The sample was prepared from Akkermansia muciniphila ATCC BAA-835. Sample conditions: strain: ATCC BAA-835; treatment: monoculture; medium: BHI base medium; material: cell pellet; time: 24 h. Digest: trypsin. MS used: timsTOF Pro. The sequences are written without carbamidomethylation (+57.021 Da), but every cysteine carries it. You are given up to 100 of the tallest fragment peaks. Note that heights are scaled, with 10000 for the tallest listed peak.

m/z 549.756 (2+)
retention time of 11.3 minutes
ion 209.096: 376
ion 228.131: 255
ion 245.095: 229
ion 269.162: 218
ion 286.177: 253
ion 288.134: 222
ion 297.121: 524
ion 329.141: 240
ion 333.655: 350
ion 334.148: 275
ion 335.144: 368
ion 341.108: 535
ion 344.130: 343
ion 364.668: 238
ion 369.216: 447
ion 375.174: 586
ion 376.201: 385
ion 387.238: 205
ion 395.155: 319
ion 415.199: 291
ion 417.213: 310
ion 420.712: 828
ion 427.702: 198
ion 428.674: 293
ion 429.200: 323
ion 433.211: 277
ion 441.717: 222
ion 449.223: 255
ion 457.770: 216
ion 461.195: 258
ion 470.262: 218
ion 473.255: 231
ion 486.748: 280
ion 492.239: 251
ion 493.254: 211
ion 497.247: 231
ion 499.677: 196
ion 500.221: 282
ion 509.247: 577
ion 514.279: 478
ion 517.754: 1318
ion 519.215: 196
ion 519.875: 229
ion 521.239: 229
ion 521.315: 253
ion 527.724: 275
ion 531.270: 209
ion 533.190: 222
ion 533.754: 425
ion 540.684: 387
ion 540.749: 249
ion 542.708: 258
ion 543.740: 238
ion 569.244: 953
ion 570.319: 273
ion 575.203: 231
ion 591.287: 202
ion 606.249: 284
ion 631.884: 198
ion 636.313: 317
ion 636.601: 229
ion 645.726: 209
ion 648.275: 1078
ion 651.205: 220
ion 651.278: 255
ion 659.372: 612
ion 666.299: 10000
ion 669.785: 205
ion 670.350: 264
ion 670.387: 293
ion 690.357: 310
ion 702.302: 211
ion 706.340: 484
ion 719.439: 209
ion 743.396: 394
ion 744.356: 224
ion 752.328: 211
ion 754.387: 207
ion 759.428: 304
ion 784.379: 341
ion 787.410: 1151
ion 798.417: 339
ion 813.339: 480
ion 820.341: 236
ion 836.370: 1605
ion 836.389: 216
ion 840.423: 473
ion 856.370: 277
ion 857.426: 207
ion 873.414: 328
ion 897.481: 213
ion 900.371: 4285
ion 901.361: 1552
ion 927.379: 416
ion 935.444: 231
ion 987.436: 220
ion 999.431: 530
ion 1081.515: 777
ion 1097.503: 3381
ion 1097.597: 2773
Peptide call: VVSM[Oxidation]PSFCR 0.99
Chemical formula: C46H75N13O14S2
Calculated mass: 1097.4998 Da
Matched intensity: 39%
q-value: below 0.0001
Organism: Akkermansia muciniphila
Assigned peaks: 335.144 y2, 569.244 y4, 666.299 y5, 333.655 y5++, 813.339 y6, 900.371 y7, 999.431 y8, 500.221 y8++, 286.177 b3, 433.211 b4, 836.370 y7-CH4SO, 935.444 y8-CH4SO, 415.199 b4-H2O, 517.754 prec-CH4SO++, 540.749 prec-H2O++